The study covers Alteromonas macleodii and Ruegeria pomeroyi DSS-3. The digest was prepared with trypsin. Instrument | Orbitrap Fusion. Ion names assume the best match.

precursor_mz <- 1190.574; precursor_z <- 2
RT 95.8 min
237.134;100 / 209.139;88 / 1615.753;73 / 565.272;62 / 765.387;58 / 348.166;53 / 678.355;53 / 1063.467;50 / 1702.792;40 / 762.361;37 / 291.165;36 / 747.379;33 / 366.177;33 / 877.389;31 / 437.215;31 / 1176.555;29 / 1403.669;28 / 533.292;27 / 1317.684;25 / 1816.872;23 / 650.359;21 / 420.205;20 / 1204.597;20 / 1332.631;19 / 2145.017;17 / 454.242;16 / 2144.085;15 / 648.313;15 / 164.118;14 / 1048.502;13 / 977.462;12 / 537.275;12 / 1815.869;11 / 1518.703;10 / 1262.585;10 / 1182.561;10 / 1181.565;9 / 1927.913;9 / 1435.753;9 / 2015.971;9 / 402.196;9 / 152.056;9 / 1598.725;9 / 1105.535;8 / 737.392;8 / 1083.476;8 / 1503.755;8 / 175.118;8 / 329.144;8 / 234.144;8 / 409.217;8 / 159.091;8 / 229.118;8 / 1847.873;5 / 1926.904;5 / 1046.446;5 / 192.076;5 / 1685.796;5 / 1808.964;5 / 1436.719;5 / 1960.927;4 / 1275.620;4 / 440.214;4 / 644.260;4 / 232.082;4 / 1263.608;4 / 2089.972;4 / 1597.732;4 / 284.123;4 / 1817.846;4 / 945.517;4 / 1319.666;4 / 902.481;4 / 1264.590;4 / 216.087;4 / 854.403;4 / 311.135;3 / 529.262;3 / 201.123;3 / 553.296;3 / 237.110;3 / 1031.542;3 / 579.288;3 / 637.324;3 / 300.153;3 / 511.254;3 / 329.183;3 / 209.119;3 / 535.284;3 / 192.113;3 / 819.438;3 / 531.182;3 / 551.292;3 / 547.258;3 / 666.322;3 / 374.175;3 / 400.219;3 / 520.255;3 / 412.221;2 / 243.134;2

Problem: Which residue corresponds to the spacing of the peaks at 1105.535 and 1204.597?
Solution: That is a gap of 99.062, so it matches valine (V) (residue mass 99.068).

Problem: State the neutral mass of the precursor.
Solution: 2379.133 Da, which is the difference m/z − 1.00728 multiplied by 2.

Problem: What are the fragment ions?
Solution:
y2 +SK: 234.144
y3 +G: 291.165
y4 +E: 420.205
y5 +L: 533.292
y6 +D: 648.313
y7 +N: 762.361
y8 +D: 877.389
y9 +W: 1063.467
y10 +I: 1176.555
y11 +V: 1275.620
y12 +G: 1332.631
y13 +A: 1403.669
y14 +D: 1518.703
y15 +P: 1615.753
y16 +S: 1702.792
y17 +L: 1815.869
b2 +HV: 237.134
b3 +E: 366.177
b4 +A: 437.215
b5 +Q: 565.272
b6 +L: 678.355
b7 +S: 765.387
b9 +PD: 977.462
b10 +A: 1048.502
b11 +G: 1105.535
b12 +V: 1204.597
b13 +I: 1317.684
b14 +W: 1503.755
b18: 1960.927
b19 +E: 2089.972
y4-H2O: 402.196
y9-NH3: 1046.446
y15-H2O: 1597.732
y15-NH3: 1598.725
y18-NH3: 1926.904
b3-H2O: 348.166
b5-H2O: 547.258
b7-H2O: 747.379
a2: 209.139
a4: 409.217
a5: 537.275
a6: 650.359
a7: 737.392
precursor-H2O++: 1181.565
internal LS: 201.123
internal VE: 229.118
internal LE: 243.134
internal PDA: 284.123
internal VEA: 300.153
internal EAQ-H2O: 311.135
internal EAQ: 329.144
internal QLS: 329.183
internal AQLS: 400.219
internal PDAGV: 440.214
internal WDND: 531.182
internal PDAGVI: 553.296
imm. W: 159.091
y17 13C: 1816.872
y18-NH3 13C: 1927.913

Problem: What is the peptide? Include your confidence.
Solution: HVEAQLSPDAGVIWDNDLEGSK [0.99]

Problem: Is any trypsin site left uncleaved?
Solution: No missed sites.

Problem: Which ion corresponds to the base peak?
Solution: The ion b2 gives the peak at m/z 237.134; it corresponds to the first 2 residues (HV), charge 1+.